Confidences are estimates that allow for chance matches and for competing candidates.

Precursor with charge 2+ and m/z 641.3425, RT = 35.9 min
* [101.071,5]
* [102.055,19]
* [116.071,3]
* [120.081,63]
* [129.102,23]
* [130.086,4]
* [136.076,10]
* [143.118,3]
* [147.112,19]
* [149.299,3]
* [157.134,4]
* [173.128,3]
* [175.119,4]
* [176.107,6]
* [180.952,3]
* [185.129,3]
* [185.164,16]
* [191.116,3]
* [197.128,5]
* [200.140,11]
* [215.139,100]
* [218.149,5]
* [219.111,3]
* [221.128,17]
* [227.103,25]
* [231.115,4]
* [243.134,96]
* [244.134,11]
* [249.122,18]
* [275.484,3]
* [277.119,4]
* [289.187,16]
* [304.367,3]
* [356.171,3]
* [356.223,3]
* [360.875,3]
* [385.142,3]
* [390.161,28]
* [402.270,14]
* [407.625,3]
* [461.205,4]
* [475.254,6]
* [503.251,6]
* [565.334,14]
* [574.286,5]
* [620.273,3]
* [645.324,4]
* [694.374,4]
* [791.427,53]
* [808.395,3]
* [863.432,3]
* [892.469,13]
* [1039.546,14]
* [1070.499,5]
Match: LEFTPEYIAAK
Match confidence: 99%
Next best: nothing close
PTMs: none
Elemental formula: C61H92N12O18
Calculated mass: 1280.6653 Da
Error: +4.0 ppm
Intensity explained: 80%
Backbone bonds with an ion: 9 of 10
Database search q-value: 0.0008
Fragment annotation:
  102.055 imm. E
  120.081 imm. F
  129.102 y(1)-H2O
  130.086 y(1)-NH3
  136.076 imm. Y
  147.112 y(1)
  157.134 int(IA-CO)
  185.129 int(IA)
  200.140 y(2)-H2O
  215.139 a(2)
  218.149 y(2)
  221.128 int(FT-CO)
  227.103 int(PE)
  231.115 int(FT-H2O)
  243.134 b(2)
  249.122 int(FT)
  277.119 int(EF)
  289.187 y(3)
  402.270 y(4)
  503.251 int(PEYI)
  565.334 y(5)
  574.286 int(PEYIA)
  645.324 int(PEYIAA)
  694.374 y(6)
  791.427 y(7)
  892.469 y(8)
  1039.546 y(9)

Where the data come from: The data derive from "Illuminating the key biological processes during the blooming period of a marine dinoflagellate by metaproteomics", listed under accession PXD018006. The sample originates from Prorocentrum donghaiense. Trypsin digestion, Strata-X C18 desalting, high-pH reversed-phase fractionation into 10 fractions, each analysed twice by nano-LC-MS/MS on a Q Exactive HF, data-dependent top-30 acquisition, label-free. Sample details: material: cells (field phytoplankton); setting: coastal sea, dinoflagellate bloom area; extract: tryptic peptides, high-pH reversed-phase fraction. Enzymatic digestion was performed using trypsin. Note that the data were acquired on Q Exactive HF with HCD fragmentation.